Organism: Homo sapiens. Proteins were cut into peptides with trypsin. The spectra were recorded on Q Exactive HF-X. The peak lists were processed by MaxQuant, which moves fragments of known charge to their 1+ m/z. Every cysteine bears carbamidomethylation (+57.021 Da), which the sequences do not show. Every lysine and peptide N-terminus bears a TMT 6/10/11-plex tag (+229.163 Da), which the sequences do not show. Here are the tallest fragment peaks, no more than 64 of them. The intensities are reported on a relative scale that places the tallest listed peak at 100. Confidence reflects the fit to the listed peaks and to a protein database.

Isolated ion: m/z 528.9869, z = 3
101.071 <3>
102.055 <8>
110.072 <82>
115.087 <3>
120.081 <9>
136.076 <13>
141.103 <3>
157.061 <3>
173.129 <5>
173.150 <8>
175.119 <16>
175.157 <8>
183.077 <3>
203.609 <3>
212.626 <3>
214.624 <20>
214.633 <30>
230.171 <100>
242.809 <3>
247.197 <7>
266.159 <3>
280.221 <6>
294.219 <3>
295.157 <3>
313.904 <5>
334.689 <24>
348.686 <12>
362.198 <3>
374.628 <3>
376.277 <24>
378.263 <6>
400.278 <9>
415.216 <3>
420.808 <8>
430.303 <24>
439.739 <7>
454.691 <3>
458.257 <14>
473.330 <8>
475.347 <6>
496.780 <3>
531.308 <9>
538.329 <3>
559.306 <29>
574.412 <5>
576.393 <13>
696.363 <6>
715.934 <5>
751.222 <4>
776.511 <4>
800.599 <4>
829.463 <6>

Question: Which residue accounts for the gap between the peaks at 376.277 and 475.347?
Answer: The gap equals 99.070 and corresponds to valine (V), which has a residue mass of 99.068.

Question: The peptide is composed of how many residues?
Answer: 10 amino acid residues.

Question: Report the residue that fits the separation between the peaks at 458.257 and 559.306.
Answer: The peaks are 101.049 apart, matching threonine (T) with residue mass 101.048.

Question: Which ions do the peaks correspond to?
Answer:
- 110.072: imm H
- 230.171: whole tag
- 348.686: b4++
- 376.277: y1
- 439.739: b6-H2O++
- 458.257: b2
- 475.347: y2
- 531.308: a3
- 559.306: b3
- 576.393: y3
- 696.363: b4
- 776.511: y5

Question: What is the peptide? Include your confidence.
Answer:
1. NNTHLSITVK, near certain, 99%

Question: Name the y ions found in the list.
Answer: y1, y2, y3 and y5.

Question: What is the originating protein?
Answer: Rap guanine nucleotide exchange factor 2 (RAPGEF2, Q9Y4G8), residues 455 to 464.

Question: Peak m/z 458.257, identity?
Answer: The peak at m/z 458.257 belongs to b2, i.e. the first 2 residues (NN), charge 1+.